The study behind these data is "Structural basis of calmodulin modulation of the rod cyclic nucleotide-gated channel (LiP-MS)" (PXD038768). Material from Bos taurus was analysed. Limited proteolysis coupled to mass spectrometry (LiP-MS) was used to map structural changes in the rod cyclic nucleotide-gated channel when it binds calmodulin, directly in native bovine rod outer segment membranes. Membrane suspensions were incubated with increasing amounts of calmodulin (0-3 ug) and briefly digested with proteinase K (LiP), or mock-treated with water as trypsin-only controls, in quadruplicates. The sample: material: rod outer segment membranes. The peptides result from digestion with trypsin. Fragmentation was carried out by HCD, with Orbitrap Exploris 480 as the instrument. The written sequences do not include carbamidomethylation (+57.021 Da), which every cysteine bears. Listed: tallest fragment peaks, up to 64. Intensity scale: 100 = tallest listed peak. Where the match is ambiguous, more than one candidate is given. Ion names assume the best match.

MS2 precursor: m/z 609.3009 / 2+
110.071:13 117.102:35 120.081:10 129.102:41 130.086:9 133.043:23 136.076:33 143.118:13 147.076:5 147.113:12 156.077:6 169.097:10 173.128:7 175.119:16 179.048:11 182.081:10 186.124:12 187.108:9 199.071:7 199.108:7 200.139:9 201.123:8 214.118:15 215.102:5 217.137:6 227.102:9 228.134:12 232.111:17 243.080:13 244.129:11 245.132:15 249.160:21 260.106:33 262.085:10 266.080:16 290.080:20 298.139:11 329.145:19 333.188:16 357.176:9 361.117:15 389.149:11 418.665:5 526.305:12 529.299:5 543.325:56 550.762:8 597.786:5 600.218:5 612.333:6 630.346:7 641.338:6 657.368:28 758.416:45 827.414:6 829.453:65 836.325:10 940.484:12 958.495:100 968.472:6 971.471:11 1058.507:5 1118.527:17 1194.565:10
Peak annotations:
* 175.119 = y1 +R
* 333.188 = y3 +GT
* 543.325 = y5 +PI
* 657.368 = y6 +N
* 758.416 = y7 +T
* 829.453 = y8 +A
* 958.495 = y9 +E
* 1118.527 = y10 +C
* 260.106 = b2 +VC
* 389.149 = b3 +E
* 940.484 = y9-H2O
* 550.762 = y10-H2O(2+)
* 232.111 = a2
* 262.085 = internal CE-CO
* 290.080 = internal CE
* 361.117 = internal CEA
* 133.043 = imm(C(cam))
Proposed peptides:
1. VCEATNPIGTR (high)
Modifications: only the fixed ones
Theoretical neutral mass: 1216.5870 Da
Precursor error: +0.2 ppm
Intensity explained: 48%
Backbone bonds with an ion: 8 of 10
Precursor neutral mass: 1216.587 Da
Termini: one end was not made by the enzyme